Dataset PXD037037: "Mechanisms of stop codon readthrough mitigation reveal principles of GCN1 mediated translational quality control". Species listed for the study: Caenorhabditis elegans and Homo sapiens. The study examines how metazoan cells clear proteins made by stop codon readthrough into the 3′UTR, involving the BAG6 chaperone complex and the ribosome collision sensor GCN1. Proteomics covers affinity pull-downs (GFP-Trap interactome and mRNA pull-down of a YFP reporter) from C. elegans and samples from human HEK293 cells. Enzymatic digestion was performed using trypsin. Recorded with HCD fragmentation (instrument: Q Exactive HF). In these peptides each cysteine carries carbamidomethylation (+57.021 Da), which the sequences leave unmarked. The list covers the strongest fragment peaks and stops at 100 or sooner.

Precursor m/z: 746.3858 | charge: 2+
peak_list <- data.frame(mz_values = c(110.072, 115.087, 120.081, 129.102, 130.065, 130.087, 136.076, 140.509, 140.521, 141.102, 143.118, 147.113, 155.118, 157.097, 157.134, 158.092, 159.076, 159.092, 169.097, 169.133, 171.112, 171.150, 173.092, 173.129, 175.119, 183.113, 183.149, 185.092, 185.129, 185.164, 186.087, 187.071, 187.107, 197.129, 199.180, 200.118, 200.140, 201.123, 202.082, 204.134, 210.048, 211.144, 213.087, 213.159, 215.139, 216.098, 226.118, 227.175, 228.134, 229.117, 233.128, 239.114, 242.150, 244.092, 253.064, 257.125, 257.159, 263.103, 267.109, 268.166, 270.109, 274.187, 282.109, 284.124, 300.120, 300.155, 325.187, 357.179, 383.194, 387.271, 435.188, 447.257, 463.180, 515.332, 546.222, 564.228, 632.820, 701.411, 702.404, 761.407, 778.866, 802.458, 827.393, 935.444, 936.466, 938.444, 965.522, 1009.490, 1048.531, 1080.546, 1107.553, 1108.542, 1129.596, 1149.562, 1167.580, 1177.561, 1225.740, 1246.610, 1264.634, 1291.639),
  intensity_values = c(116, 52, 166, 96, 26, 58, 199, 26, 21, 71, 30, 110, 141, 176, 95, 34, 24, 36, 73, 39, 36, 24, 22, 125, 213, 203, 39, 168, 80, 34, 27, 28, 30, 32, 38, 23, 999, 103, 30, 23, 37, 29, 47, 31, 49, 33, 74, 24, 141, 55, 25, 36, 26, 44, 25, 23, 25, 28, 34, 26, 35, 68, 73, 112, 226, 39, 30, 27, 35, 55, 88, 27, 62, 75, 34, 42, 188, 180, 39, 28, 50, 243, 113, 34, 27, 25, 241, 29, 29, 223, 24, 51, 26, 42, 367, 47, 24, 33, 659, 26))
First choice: NLPSDYTWQIVR
Posterior probability: 0.99
Modified residues: none | Chemical formula: C68H102N18O20 | Theoretical neutral mass: 1490.7518 Da | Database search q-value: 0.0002 | Measured neutral mass: 1490.757 Da
Fragment ions:
175.12	y1 +R
274.19	y2 +V
387.27	y3 +I
515.33	y4 +Q
701.41	y5 +W
802.46	y6 +T
965.52	y7 +Y
1080.55	y8 +D
1167.58	y9 +S
1264.63	y10 +P
632.82	y10^2
228.13	b2 +NL
325.19	b3 +P
158.09	y1-NH3
257.16	y2-NH3
1149.56	y9-H2O
200.14	a2
157.10	int. PS-CO
183.15	int. LP-CO
185.09	int. PS
185.16	int. IV-CO
211.14	int. LP
213.16	int. IV
242.15	int. QI
282.11	int. PSD-H2O
300.12	int. PSD
463.18	int. PSDY
564.23	int. PSDYT
136.08	Imm-Y
159.09	Imm-W